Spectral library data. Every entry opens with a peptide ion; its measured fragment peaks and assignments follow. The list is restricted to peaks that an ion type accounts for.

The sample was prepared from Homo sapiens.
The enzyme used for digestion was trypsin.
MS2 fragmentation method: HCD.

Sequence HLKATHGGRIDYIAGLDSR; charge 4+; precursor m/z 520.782
101.071	10	AG-CO internal
110.071	100	imm(H)
112.087	6	imm(R-NH3)
129.065	7	AG internal
136.075	45	imm(Y)
143.117	14	GL-CO internal
155.081	6	AT-H2O internal
157.133	6	IA-CO internal
158.092	10	y1-NH3
171.112	9	GL internal
173.092	4	AT internal
175.118	33	y1
185.127	4	IA internal
200.138	4	KA internal
223.154	28	a2
245.123	7	y2-NH3
251.149	32	b2
262.150	91	y2
344.697	6	b6^2+
377.178	11	y3
396.218	37	b11^3+
450.571	6	b12^3+
490.258	5	y4
547.283	27	y5
585.314	6	b11-NH3^2+
593.824	29	b11^2+
618.319	36	y6
675.354	20	b12^2+
696.863	11	y13^2+
731.894	5	b13^2+
732.401	6	b13^2+ isotope
894.464	8	y8
Confidence: near certain

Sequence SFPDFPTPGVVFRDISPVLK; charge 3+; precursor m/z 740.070
120.081	16	imm(F)
129.102	10	y1-H2O
130.086	5	y1-NH3
147.113	12	y1
169.133	1	PV-CO internal
171.113	4	PT-CO internal
185.092	18	SP internal
197.128	2	PV internal
199.108	7	PT internal
201.123	2	IS internal
207.113	81	a2
213.087	100	PD internal
217.133	2	FP-CO internal
235.108	16	b2
242.186	1	y2-H2O
245.128	2	FP internal
254.149	2	PGV internal
260.197	14	y2
263.102	1	DF internal
310.212	2	PVL internal
314.150	2	b3-H2O
332.160	9	b3
346.177	3	FPT internal
360.155	47	FPD internal
429.176	3	b4-H2O
447.187	3	b4
456.318	8	y4
457.208	2	PDFP internal
543.349	3	y5
558.255	3	PDFPT internal
566.262	3	a5
576.244	3	b5-H2O
594.254	2	b5
656.435	3	y6
713.928	3	y13^2+
764.443	2	y14^2+
812.975	8	y15^2+
886.510	3	y16^2+
944.020	2	y17^2+
992.550	2	y18^2+
1173.703	3	y10
1426.841	5	y13
Confidence: near certain

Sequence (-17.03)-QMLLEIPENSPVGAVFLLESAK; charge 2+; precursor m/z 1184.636
129.104	2	y1-H2O
130.087	1	y1-NH3
147.114	2	y1
199.110	2	PE-CO internal
199.183	3	LL-CO internal
215.142	2	LE-CO internal
218.151	2	y2
227.105	7	PE internal
227.178	11	LL internal
243.136	70	LE internal
305.184	8	y3
328.172	8	a3
341.148	9	PEN internal
356.167	71	b3
356.221	38	LLE internal
424.262	2	PVGAV internal
428.180	17	PENS internal
434.228	8	y4
441.257	49	a4
469.252	100	b4
547.314	8	y5
570.298	5	a5
598.296	78	b5
624.305	4	PENSPV internal
660.397	6	y6
711.381	7	b6
807.470	13	y7
820.441	5	y16-H2O^2+
820.940	8	y16-NH3^2+
829.449	33	y16^2+
885.995	10	y17^2+
886.491	15	y17^2+ isotope
906.534	6	y8
977.570	2	y9
1034.597	14	y10
1230.726	23	y12
1317.748	12	y13
1431.789	8	y14
1640.875	8	y16-NH3
1657.897	86	y16
Confidence: near certain

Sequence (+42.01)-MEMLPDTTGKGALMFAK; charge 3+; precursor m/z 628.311
102.055	17	imm(E)
104.053	17	imm(M)
120.081	8	imm(F)
129.102	9	y1-H2O
130.086	4	y1-NH3
146.063	25	a1
147.113	10	y1
174.058	35	b1
185.092	20	PD-CO internal
185.127	6	AL internal
200.140	2	y2-H2O
201.124	2	y2-NH3
213.087	9	PD internal
217.137	9	ML-CO internal
218.150	10	y2
233.095	10	EM-CO internal
245.133	3	ML internal
261.090	12	EM internal
296.124	2	PDT-H2O internal
303.101	48	b2
314.135	6	PDT internal
365.219	9	y3
406.145	4	a3
415.182	2	PDTT internal
434.141	11	b3
496.259	5	y4
512.289	3	y10^2+
553.808	2	y11-H2O^2+
562.809	11	y11^2+
600.299	4	PDTTGK internal
609.347	3	y5
611.816	2	y12-NH3^2+
620.324	10	y12^2+
659.844	7	y13-H2O^2+
668.850	100	y13^2+
725.392	19	y14^2+
737.400	15	y7
790.912	5	y15^2+
846.431	2	y16-H2O^2+
855.437	4	y16^2+
922.513	8	y9
1023.565	7	y10
1124.614	6	y11
1239.644	4	y12
1336.693	11	y13
Confidence: near certain

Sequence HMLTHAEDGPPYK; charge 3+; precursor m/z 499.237
102.055	11	imm(E)
104.053	6	imm(M)
110.071	100	imm(H)
129.102	44	y1-H2O
130.086	13	y1-NH3
136.075	18	imm(Y)
147.112	16	y1
241.111	2	a2
269.106	6	b2
310.175	4	y2
310.651	13	b5^2+
346.170	3	b6^2+
364.180	3	b3-H2O
382.190	3	b3
407.228	2	y3
410.690	4	b7^2+
465.225	3	b4-H2O
468.204	3	b8^2+
483.236	4	b4
496.714	25	b9^2+
504.279	3	y4
507.237	3	y9^2+
545.241	13	b10^2+
561.302	7	y5
676.330	5	y6
679.821	3	y12^2+
805.373	4	y7
876.405	5	y8
992.419	2	b9
Confidence: near certain